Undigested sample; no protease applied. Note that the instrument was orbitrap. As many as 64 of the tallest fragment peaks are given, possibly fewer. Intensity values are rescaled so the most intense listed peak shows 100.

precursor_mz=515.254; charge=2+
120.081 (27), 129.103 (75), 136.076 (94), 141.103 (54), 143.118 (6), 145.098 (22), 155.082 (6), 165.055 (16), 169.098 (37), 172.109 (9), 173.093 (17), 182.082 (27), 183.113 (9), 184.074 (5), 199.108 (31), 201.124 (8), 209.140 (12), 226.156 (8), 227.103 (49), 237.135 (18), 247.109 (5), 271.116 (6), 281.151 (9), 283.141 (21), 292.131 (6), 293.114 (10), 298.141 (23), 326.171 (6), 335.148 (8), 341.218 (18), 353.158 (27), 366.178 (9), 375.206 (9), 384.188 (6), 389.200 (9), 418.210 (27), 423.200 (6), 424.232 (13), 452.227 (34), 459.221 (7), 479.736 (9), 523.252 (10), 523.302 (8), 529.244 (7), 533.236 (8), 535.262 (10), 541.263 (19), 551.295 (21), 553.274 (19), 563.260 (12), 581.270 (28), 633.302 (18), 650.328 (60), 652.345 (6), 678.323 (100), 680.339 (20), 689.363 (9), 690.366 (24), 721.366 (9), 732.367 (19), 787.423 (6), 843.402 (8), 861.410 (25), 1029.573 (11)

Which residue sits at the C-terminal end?
Tyrosine, written Y.

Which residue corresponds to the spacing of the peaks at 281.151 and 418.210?
Here the gap is 137.059, a match for histidine (H) with its residue mass of 137.059.

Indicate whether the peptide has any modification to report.
The answer is no.

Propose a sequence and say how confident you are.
{"APEVSQHVY": 0.99}

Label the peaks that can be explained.
  136.08 immonium Y
  141.10 a2
  169.10 b2
  182.08 y1
  281.15 y2
  298.14 b3
  326.17 int. PEV
  335.15 int. SQH-H2O
  353.16 int. SQH
  366.18 b7-H2O(2+)
  418.21 y3
  452.23 int. VSQH
  479.74 y8(2+)
  529.24 y4-NH3
  541.26 int. PEVSQ
  633.30 y5
  678.32 int. PEVSQH
  732.37 y6
  843.40 y7-H2O
  861.41 y7

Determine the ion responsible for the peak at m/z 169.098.
For m/z 169.098, the assignment is b2: the first 2 residues (AP), charge 1+.

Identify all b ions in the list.
b2 and b3.

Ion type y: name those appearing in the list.
y1, y2, y3, y5, y6, y7 and y8.